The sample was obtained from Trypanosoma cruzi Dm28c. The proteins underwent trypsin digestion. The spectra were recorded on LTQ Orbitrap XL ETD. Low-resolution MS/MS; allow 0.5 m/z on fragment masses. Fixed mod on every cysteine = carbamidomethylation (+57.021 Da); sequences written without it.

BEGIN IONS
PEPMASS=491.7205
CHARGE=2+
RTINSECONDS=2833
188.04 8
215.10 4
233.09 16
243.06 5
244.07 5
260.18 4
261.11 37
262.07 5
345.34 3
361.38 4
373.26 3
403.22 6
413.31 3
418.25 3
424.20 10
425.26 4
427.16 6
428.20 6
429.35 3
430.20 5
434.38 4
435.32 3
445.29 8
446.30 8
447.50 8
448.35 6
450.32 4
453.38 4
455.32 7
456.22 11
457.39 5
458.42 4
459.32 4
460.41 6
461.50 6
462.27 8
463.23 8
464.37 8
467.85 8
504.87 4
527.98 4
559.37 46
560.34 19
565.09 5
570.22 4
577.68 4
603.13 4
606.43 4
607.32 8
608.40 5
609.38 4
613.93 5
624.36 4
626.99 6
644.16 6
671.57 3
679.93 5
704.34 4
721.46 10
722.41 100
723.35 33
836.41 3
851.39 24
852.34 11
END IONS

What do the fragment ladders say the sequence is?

Charge 2+ and m/z 491.7205 put the neutral mass of the precursor at 981.426 Da.

Beginning at water plus a proton (19.018), read the y ions from the C-terminus:
y 462.27: +443.25 = a gap that this step does not resolve
y 559.37: +97.10 = P
y 722.41: +163.04 = Y
y 851.39: +128.98 = E
From the final y ion to the full peptide (MH+): 131.04 = M

b ladder as read from the N-terminus, with a proton (1.007) as the base:
b2 261.11: +260.10 = perhaps E + M, or F + L/I, or L/I + M(+15.99), or P + Y (order unknown)
b3 424.20: +163.09 = Y
b 836.41: +412.21 = a gap that this step does not resolve
Last b ion to whole peptide (MH+, less water): 128.01 = K/Q

The complement of y 462.27 lies 315.24 from b 836.41: perhaps E + W (order unknown)

So far the sequence reads MEYP[315.24](K/Q), with masses in place of the unread parts.

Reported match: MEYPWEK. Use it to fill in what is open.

WE weighs 315.122, for the gap of 315.24.
Total: 981.427 Da calculated, 981.426 Da from the precursor.

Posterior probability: 0.98
Interpreted peaks: 722.41 (y5), 559.37 (y4), 261.11 (b2), 723.35 (y5+i), 851.39 (y6), 560.34 (y4+i), 233.09 (a2), 852.34 (y6+i), 424.20 (b3), 445.29 (y3-NH3), 462.27 (y3), 243.06 (b2-H2O), 704.34 (y5-H2O), 425.26 (b3+i), 836.41 (b6)